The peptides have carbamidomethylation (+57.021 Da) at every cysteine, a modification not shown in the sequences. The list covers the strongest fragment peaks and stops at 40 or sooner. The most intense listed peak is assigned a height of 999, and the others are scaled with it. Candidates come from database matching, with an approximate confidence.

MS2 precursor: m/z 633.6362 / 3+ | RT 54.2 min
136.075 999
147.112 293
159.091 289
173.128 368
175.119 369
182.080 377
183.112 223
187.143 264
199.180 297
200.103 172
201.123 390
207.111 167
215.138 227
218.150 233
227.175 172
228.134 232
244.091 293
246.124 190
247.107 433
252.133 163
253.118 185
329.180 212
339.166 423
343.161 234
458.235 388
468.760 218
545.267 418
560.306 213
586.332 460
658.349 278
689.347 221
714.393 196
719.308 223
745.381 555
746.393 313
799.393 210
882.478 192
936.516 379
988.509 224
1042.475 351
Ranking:
1. QYTSFHFAS(fo)LEDVQAK (confidence 25%)
Assigned peaks: 136.075 [immonium Y], 147.112 [y1], 201.123 [y2-NH3], 218.150 [y2], 329.180 [y3-NH3], 343.161 [DVQ internal], 560.306 [y5], 689.347 [y6], 719.308 [b12-NH3(2+)], 988.509 [y9]

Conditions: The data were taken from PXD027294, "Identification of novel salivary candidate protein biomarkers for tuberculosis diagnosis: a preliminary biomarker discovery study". Source species: Homo sapiens. Protease: trypsin. Instrument = Q Exactive; fragmentation = HCD.